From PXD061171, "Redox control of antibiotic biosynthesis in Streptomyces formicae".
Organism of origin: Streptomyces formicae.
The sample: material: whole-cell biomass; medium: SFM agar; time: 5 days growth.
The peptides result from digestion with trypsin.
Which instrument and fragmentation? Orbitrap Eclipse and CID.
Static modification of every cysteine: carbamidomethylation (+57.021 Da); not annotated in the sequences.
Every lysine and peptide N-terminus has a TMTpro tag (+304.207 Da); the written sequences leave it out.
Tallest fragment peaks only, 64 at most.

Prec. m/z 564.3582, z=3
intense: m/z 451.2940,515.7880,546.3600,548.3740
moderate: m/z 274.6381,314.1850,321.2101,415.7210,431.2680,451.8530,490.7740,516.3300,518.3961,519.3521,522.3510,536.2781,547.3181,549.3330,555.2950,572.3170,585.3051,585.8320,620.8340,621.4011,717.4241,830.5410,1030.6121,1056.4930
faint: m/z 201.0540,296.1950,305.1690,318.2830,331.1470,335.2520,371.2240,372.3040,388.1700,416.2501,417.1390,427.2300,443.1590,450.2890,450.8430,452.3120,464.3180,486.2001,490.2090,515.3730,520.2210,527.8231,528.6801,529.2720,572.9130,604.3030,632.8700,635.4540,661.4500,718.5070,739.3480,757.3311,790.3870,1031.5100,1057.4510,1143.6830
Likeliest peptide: EVAILAELPK, probability 0.90
PTMs: only the fixed ones; Molecular formula: C66[13C]14H137N13[15N]4O21; Theoretical neutral mass: 1690.0526 Da; Precursor mass error: +0.1 ppm; Bond coverage: 4 of 9; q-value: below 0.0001; Source protein: Long-chain-fatty-acid--CoA ligase (KY5_1551c, A0A291Q4E0); Position in protein: 529-538; Protein's organism: Streptomyces formicae; Neutral mass: 1690.053 Da; Order not fixed by the main ion series: E1-I4, A6-E7, P9-K10
Matched peaks: 548.3740 (y2), 661.4500 (y3), 431.2680 (y5^2), 717.4241 (b4), 830.5410 (b5), 1030.6121 (b7), 1143.6830 (b8)